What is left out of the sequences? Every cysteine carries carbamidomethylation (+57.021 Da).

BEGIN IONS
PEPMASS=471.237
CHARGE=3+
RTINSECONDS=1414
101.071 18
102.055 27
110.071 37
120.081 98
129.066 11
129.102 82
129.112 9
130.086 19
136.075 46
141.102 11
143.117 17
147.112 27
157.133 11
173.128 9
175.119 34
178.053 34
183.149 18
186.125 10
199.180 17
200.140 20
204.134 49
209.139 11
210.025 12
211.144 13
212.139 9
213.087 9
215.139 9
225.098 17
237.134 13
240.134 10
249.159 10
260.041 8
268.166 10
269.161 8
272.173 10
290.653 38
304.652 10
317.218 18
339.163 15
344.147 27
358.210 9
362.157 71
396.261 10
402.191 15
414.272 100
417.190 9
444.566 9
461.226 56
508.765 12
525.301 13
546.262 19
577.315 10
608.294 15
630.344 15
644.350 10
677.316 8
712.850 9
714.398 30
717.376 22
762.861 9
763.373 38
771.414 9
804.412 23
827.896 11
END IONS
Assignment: SHHVFSSSEPLGK
Confidence in the match: almost certain, 99%
PTMs: none
Elemental formula: C62H94N18O20
Explained intensity: 60%
Protein: Inactive tyrosine-protein kinase PRAG1 (Prag1, Q571I4)
Protein positions: 850-862
Species: Mus musculus
Neutral mass: 1410.689 Da
Fragment annotation: imm. E 102.055 | imm. H 110.071 | imm. F 120.081 | y1-18 129.102 | y1-17 130.086 | y1 147.112 | internal PL-28 183.149 | y2-18 186.125 | y2 204.134 | internal HV-28 209.139 | internal PL 211.144 | b2 225.098 | internal HV 237.134 | internal PLG 268.166 | b5^2+ 304.652 | y3 317.218 | b6-18^2+ 339.163 | b3-18 344.147 | b3 362.157 | y4-18 396.261 | y4 414.272 | b4 461.226 | y5-18 525.301 | b5 608.294 | y6 630.344 | b6-18 677.316 | y7 717.376 | y8 804.412

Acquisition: Source organism: Mus musculus. Recorded for this sample: material: keratinocytes; genotype: Cre-inducible TurboID-MAP3K1 transgenic. Cleaved with trypsin. Instrument: Orbitrap Eclipse; fragmentation: HCD.